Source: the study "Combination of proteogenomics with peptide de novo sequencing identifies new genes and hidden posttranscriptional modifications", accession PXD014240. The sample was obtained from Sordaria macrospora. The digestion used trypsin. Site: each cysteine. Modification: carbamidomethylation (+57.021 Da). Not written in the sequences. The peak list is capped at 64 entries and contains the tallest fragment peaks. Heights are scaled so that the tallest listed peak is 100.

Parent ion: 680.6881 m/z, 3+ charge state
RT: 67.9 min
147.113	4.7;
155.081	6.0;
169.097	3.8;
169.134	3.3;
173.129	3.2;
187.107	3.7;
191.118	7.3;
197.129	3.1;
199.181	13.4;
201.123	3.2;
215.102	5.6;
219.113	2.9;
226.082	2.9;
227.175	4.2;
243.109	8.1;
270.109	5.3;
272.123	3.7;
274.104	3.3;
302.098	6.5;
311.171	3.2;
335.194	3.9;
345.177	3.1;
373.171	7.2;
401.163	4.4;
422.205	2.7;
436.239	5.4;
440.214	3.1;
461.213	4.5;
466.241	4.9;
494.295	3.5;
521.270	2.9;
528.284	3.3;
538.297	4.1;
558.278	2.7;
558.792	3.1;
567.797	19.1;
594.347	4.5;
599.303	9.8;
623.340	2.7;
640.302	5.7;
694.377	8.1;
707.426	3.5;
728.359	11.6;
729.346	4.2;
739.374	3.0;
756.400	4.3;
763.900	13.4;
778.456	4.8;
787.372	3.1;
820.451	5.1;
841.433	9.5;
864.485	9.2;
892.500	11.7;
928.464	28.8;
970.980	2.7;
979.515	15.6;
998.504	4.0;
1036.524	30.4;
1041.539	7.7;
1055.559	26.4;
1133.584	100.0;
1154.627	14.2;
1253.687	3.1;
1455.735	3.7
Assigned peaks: y9 = 1055.559 | y10 = 1154.627 | y14(2+) = 763.900 | y8 = 892.500 | a4 = 373.171 | int(DGE) = 302.098 | b2 = 215.102 | y15(2+) = 820.451 | y4 = 466.241 | y7 = 778.456 | b4 = 401.163 | a2 = 187.107 | y13 = 1455.735 | b3 = 272.123 | y6 = 707.426 | int(ASD) = 274.104 | y9(2+) = 528.284 | y11 = 1253.687 | y18(2+) = 970.980
Rank 1: VDGEIASDVVYNAIKAGYR
How sure: confident, 99%
PTMs: none; Bonds covered: 13 of 18; From protein: NADP-dependent oxidoreductase domain-containing protein (SMACR_04649, A0A8S8ZGR5); Protein positions: 134-152; Observed mass: 2039.042 Da
Further peaks fit a co-eluting peptide: AFQNPVVNQLSLEYTSTK/3 at m/z 680.35, with y1 = 147.113 | b2 = 219.113 | y3 = 335.194 | y4 = 436.239 | b4 = 461.213 | y5 = 599.303 | b7 = 756.400 | y7 = 841.433 | y8 = 928.464 | b9 = 998.504 | y9 = 1041.539